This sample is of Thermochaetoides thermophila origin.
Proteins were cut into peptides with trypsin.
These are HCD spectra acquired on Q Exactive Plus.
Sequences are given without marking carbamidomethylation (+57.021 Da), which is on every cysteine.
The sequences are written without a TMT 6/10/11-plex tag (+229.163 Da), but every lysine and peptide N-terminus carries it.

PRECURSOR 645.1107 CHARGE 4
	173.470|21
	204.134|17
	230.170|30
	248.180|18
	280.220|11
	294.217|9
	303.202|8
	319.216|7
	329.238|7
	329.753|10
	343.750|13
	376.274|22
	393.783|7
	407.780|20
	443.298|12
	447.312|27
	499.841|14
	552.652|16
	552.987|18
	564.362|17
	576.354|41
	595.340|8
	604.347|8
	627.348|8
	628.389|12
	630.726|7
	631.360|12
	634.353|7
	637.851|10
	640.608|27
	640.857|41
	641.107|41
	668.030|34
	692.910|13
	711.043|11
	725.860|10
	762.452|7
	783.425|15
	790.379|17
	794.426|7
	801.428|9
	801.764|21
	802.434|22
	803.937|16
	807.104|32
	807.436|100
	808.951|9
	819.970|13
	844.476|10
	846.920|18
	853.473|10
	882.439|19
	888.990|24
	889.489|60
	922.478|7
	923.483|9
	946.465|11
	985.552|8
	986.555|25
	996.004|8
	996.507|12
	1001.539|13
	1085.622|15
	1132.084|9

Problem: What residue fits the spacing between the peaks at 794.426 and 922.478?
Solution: Gap: 128.052 | Match: glutamine (Q) | Residue mass: 128.059

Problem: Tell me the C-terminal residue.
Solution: The residue is lysine (K).

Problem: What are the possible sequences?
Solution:
1. KVQALEQERDQW[+31.9898]EAK (0.90)

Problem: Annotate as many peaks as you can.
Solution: {"376.274": "y1", "447.312": "y2", "576.354": "y3", "794.426": "y4", "922.478": "y5", "725.860": "y9 2+", "790.379": "y10 2+", "846.920": "y11 2+", "882.439": "y12 2+", "946.465": "y13 2+", "996.004": "y14 2+", "294.217": "b1 2+", "343.750": "b2 2+", "407.780": "b3 2+", "443.298": "b4 2+", "499.841": "b5 2+", "564.362": "b6 2+", "628.389": "b7 2+", "692.910": "b8 2+", "552.652": "b10 3+", "595.340": "b11 3+", "1001.539": "b12 2+", "668.030": "b12 3+", "711.043": "b13 3+", "762.452": "b9-NH3 2+", "819.970": "b10-NH3 2+", "640.608": "parent-H2O 4+", "640.857": "parent-NH3 4+", "230.170": "cleaved tag", "552.987": "b10 3+ iso1", "641.107": "parent-NH3 4+ iso1", "996.507": "y14 2+ iso1"}

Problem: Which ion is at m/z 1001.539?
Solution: Ion b12 2+ is the peak at m/z 1001.539: the first 12 residues (KVQALEQERDQW), charge 2+.

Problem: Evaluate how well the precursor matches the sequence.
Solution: The expected m/z is 645.1115, making the error -1.2 ppm.

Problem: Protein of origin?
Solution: Putative tropomyosin protein (CTHT_0027890, G0S7E8, Chaetomium thermophilum), residues 122 to 136.